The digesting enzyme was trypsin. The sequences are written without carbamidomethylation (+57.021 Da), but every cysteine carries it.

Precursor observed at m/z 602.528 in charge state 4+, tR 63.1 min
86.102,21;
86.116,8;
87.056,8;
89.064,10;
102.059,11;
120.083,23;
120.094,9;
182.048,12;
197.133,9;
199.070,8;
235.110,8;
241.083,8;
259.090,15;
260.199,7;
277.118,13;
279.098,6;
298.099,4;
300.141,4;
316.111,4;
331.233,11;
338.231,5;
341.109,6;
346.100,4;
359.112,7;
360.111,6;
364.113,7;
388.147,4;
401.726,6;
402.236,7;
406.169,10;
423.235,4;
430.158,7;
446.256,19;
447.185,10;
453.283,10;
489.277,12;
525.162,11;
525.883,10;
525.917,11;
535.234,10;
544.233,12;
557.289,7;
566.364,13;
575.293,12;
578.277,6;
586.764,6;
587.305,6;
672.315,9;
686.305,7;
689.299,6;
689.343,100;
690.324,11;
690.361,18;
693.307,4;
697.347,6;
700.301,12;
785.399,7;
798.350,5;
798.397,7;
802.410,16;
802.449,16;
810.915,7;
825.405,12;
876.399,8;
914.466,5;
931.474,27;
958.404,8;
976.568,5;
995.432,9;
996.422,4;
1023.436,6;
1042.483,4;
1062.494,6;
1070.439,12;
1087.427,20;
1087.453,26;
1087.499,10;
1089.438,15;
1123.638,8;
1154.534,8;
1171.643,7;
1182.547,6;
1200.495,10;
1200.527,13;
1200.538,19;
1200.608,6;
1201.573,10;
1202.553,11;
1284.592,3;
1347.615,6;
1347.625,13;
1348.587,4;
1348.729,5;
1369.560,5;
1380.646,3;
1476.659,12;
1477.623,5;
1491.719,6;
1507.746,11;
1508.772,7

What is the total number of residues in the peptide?
Residues: 20.

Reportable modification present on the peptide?
Yes, the peptide has oxidation on M2.

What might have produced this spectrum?
DM[+15.9949]TIAHLCEIFEEINEDALK
Match probability: 99%

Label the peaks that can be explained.
mz,ion
260.20,y2
331.23,y3
446.26,y4
575.29,y5
689.34,y6
401.73,y7(2+)
931.47,y8
364.11,b3
798.40,b7
958.40,b8
1087.45,b9
544.23,b9(2+)
1200.54,b10
1347.62,b11
1476.66,b12
557.29,y5-18
672.32,y6-17
785.40,y7-17
199.07,b2-64
346.10,b3-18
535.23,b9-18(2+)
1182.55,b10-18
423.24,int. TIAH
430.16,int. NEDA
87.06,Imm-N
120.08,Imm-F